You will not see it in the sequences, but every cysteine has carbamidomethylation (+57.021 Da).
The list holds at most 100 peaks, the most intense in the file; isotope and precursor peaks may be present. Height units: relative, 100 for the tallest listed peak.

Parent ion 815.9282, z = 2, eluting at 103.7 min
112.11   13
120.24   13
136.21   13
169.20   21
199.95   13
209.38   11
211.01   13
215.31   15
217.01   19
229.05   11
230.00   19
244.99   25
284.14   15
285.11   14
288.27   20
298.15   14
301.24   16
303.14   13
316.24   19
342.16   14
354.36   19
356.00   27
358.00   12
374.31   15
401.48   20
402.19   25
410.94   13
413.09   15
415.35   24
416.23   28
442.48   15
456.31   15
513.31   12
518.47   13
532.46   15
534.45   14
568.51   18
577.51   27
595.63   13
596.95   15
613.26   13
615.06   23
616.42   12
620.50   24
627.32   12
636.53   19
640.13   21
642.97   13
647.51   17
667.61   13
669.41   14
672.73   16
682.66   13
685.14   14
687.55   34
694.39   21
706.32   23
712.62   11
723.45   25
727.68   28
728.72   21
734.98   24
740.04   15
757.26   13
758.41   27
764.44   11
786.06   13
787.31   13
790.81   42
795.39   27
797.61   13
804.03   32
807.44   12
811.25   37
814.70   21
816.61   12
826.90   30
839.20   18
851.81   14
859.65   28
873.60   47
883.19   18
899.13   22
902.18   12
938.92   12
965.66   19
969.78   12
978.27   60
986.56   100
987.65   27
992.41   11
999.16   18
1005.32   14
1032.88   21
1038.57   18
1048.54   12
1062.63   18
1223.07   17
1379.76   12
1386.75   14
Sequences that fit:
  LMTDAILDAAAEIAGR: 99%
Modified residues: none | Calculated monoisotopic mass: 1629.8396 Da | Precursor error: +1.4 ppm | Bond coverage: 7 of 15 | Protein match: Alpha/beta fold hydrolase (KEC54_23905, A0AAX3WEM2) | Location: 122-137 | Protein's organism: Methylorubrum extorquens | Measured neutral mass: 1629.842 Da | Stretches of unproven order: L1-M2, T3-I6, D8-A9, A11-E12, A14-R16
Interpreted peaks:
303.14 → y3
416.23 → y4
616.42 → y6
687.55 → y7
873.60 → y9
986.56 → y10
1386.75 → y14
244.99 → b2
669.41 → y7-H2O
627.32 → b6-H2O
217.01 → a2
758.41 → b7 or y8
987.65 → y10 isotope

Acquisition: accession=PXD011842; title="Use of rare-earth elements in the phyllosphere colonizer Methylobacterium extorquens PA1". The sample was prepared from Methylorubrum extorquens PA1. Conditions of this sample: strain: PA1; material: bacterial cells. Proteolysis: trypsin. Spectra from Orbitrap Fusion, fragmentation method HCD. Fragment tolerance: 0.5 m/z.